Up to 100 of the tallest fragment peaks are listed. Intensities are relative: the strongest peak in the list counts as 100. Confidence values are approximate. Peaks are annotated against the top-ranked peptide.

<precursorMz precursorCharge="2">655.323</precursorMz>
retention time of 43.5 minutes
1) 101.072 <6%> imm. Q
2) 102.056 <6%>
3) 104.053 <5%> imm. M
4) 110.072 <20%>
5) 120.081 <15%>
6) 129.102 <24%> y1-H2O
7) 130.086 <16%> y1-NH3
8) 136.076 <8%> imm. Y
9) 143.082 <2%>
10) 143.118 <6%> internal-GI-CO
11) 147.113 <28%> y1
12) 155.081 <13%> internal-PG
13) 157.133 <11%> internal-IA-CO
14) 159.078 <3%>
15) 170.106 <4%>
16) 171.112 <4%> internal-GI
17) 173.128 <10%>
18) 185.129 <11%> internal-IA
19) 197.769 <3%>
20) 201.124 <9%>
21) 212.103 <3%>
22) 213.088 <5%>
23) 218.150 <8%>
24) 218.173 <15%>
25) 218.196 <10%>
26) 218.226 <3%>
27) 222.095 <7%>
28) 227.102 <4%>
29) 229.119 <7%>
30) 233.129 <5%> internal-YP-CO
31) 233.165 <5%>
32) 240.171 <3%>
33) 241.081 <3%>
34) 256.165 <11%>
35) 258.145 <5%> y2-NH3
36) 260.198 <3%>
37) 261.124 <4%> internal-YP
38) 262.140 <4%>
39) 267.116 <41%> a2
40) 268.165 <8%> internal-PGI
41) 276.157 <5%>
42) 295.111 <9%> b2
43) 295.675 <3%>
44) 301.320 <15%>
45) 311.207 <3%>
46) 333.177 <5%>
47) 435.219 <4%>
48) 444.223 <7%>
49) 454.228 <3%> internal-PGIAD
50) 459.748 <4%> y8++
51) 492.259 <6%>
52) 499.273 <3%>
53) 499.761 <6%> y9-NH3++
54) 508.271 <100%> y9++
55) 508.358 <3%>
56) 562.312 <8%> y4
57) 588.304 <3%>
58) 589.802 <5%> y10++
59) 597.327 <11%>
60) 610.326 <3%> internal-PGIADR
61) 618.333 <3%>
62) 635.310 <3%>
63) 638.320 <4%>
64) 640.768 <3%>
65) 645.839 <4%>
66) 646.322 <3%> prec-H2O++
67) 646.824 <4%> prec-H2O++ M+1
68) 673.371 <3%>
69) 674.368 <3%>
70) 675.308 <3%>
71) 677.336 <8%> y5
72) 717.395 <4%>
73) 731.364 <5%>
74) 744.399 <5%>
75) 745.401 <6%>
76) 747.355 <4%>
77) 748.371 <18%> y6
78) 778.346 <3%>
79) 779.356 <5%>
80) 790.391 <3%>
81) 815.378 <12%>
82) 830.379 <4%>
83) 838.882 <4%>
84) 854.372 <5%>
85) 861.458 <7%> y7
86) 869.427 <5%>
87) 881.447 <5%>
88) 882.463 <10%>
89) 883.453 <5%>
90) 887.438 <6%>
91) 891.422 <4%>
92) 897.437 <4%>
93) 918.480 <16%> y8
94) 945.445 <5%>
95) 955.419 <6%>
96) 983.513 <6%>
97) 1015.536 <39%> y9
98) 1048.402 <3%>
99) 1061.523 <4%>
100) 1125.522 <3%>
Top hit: MYPGIADRMQK
Confidence in the match: weak
Not ruled out: MYPGLADRMQK, weak

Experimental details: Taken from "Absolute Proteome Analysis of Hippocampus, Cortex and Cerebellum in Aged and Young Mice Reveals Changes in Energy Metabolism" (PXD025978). The sample was prepared from Mus musculus. Recorded for this sample: strain: C57BL/10J; extract: SDS lysate, MED FASP LysC and trypsin digest. For digestion, trypsin was used. Data were collected with HCD fragmentation on Q Exactive HF.